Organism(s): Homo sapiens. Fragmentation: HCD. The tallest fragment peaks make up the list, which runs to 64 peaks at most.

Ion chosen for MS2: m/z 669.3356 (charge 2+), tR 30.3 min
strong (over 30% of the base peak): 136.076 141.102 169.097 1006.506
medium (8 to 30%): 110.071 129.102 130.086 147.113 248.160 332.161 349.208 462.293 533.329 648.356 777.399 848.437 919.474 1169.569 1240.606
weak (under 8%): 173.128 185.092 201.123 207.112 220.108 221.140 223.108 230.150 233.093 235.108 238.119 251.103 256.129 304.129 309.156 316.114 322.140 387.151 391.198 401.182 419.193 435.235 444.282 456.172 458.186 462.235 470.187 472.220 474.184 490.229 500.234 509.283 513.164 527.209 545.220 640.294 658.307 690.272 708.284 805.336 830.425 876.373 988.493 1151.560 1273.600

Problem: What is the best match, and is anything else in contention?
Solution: PAYSAAEDALTTK (confidence 0.99)

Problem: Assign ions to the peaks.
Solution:
129.102 → y1-H2O+
130.086 → y1-NH3+
136.076 → imm Y
141.102 → a2+
147.113 → y1+
169.097 → b2+
207.112 → AY-CO internal
223.108 → YS-CO internal
230.150 → y2-H2O+
233.093 → YS-H2O internal
235.108 → AY internal
248.160 → y2+
251.103 → YS internal
304.129 → AYS-H2O internal
316.114 → AED internal
322.140 → AYS internal
332.161 → b3+
349.208 → y3+
387.151 → AAED internal
391.198 → a4+
401.182 → b4-H2O+
419.193 → b4+
444.282 → y4-H2O+
462.235 → a5+
462.293 → y4+
472.220 → b5-H2O+
490.229 → b5+
533.329 → y5+
648.356 → y6+
777.399 → y7+
805.336 → b8+
830.425 → y8-H2O+
848.437 → y8+
876.373 → b9+
919.474 → y9+
988.493 → y10-H2O+
1006.506 → y10+
1151.560 → y11-H2O+
1169.569 → y11+
1240.606 → y12+

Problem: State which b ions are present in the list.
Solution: b2, b3, b4, b5, b8 and b9.

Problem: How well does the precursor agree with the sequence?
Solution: Against the calculated m/z of 669.3328, the error is +4.2 ppm.

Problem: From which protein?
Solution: Ketimine reductase mu-crystallin (CRYM, Q14894), residues 63 to 75.

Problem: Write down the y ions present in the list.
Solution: y1, y2, y3, y4, y5, y6, y7, y8, y9, y10, y11 and y12.